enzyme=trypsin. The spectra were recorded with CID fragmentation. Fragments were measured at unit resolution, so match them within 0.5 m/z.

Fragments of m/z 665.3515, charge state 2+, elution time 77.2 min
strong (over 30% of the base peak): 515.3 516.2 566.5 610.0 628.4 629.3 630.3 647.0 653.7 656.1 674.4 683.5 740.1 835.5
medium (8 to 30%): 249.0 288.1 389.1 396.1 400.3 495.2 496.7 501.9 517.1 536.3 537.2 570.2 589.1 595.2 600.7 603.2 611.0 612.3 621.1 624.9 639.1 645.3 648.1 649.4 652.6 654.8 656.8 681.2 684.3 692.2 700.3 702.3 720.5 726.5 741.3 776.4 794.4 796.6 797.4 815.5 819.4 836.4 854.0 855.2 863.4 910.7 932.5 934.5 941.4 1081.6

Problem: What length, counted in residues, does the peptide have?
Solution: It contains 11 residues.

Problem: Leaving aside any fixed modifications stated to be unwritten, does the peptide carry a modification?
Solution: Yes, record cyclisation to pyroglutamate on the N-terminus.

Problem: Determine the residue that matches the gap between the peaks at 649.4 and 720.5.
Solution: The observed gap, 71.1, agrees with the residue mass of alanine (A), 71.0.

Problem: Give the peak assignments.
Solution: 288.1 y2, 536.3 y4, 649.4 y5, 720.5 y6, 835.5 y7, 934.5 y8, 1081.6 y9, 610.0 y10^2+, 249.0 b2, 396.1 b3, 495.2 b4, 681.2 b6, 794.4 b7, 941.4 b8, 776.4 b7-H2O, 656.1 precursor-H2O^2+, 836.4 y7 M+1

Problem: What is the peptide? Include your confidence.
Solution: [Gln->pyro-Glu]-QHFVDALFTLR, probability 0.99

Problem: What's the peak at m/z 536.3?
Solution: The signal at m/z 536.3 corresponds to y4, namely the last 4 residues (FTLR), charge 1+.